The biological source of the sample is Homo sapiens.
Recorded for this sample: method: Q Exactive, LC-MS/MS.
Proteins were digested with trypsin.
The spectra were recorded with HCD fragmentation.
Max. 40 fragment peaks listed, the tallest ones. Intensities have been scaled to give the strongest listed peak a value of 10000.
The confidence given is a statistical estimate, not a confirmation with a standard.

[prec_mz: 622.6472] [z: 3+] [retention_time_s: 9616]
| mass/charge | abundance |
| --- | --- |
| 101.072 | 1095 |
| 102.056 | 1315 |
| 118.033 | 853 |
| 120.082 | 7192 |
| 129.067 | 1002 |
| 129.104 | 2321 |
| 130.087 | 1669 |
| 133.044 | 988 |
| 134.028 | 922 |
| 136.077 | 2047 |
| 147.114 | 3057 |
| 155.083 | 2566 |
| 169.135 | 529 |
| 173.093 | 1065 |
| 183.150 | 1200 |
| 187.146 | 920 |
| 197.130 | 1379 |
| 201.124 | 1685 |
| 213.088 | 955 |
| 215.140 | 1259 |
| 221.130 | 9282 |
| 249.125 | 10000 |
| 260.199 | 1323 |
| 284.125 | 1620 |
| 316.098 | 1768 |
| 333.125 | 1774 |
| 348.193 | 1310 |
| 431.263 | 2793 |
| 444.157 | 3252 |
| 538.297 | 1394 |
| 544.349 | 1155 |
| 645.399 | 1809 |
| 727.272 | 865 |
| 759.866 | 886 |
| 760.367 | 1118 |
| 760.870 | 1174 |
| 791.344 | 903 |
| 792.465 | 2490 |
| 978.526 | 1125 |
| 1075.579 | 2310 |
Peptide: TFVPGC[Carbamidomethyl]Q[Deamidated]PGEFTLGNIK
Conf.: confident
Calculated monoisotopic mass: 1864.9029 Da
Error: +9.0 ppm
Explained intensity: 82%
Residues the ladder does not order: T1-F2, P4-Q7, G9-E10, G14-N15
Matched peaks: imm(E) (102.056) | imm(F) (120.082) | y1-H2O (129.104) | y1-NH3 (130.087) | imm(C(cam)) (133.044) | y1 (147.114) | internal PG (155.083) | internal VP-CO (169.135) | internal TL-CO (187.146) | internal VP (197.130) | internal TL (215.140) | a2 (221.130) | b2 (249.125) | y2 (260.199) | internal Q[Deamidated]PG (284.125) | b3 (348.193) | y4 (431.263) | internal PGC[Carbamidomethyl]Q[Deamidated] (444.157) | y10^2+ (538.297) | y5 (544.349) | y6 (645.399) | y14^2+ (759.866) | y14^2+ 13C (760.367) | y14^2+ 13C2 (760.870) | b7 (791.344) | y7 (792.465) | y9 (978.526) | y10 (1075.579)